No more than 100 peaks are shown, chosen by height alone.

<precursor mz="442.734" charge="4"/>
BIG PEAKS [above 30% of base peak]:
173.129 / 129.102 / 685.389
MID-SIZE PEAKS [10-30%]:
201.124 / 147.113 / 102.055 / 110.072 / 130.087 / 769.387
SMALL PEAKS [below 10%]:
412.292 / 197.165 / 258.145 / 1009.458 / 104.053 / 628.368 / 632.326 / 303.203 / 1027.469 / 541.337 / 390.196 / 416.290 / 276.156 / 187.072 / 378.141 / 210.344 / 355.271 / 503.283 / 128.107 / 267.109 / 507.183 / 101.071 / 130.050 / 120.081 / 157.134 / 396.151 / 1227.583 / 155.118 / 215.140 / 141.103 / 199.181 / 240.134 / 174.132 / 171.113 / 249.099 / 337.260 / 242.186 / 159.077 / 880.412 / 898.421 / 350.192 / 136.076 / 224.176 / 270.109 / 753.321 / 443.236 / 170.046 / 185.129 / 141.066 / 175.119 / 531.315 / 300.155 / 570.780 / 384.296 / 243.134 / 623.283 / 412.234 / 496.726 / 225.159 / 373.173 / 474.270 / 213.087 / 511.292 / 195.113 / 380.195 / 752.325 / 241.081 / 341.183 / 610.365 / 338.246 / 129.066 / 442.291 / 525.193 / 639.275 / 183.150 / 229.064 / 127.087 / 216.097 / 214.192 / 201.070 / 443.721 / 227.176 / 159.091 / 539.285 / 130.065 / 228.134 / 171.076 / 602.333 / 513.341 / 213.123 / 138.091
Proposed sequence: KLLGESLEEHEINEK (0.99)
Modified residues: none
Chemical formula: C76H126N20O28
Matched intensity: 41%
Cleavages seen: 13 of 14
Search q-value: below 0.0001
Protein's organism: Bacillus subtilis
Measured neutral mass: 1766.907 Da
Order not fixed by the main ion series: K1-L2
Matched peaks:
| m/z | ion |
|---|---|
| 147.113 | y1 |
| 276.156 | y2 |
| 390.196 | y3 |
| 503.283 | y4 |
| 632.326 | y5 |
| 769.387 | y6 |
| 898.421 | y7 |
| 1027.469 | y8 |
| 570.780 | y9²⁺ |
| 1227.583 | y10 |
| 242.186 | b2 |
| 355.271 | b3 |
| 412.292 | b4 |
| 541.337 | b5 |
| 628.368 | b6 |
| 129.102 | y1-H2O |
| 130.087 | y1-NH3 |
| 258.145 | y2-H2O |
| 373.173 | y3-NH3 |
| 880.412 | y7-H2O |
| 1009.458 | y8-H2O |
| 224.176 | b2-H2O |
| 225.159 | b2-NH3 |
| 337.260 | b3-H2O |
| 338.246 | b3-NH3 |
| 214.192 | a2 |
| 384.296 | a4 |
| 513.341 | a5 |
| 300.155 | internal LGE |
| 378.141 | internal EEH-H2O |
| 380.195 | internal HEI |
| 396.151 | internal EEH |
| 525.193 | internal EEHE |
| 102.055 | imm E |
| 110.072 | imm H |

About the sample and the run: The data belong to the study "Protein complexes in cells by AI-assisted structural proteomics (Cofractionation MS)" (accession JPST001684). This one is from Bacillus subtilis subsp. subtilis str. 168. The sample: strain: 168. enzyme=trypsin. The data come from Q Exactive.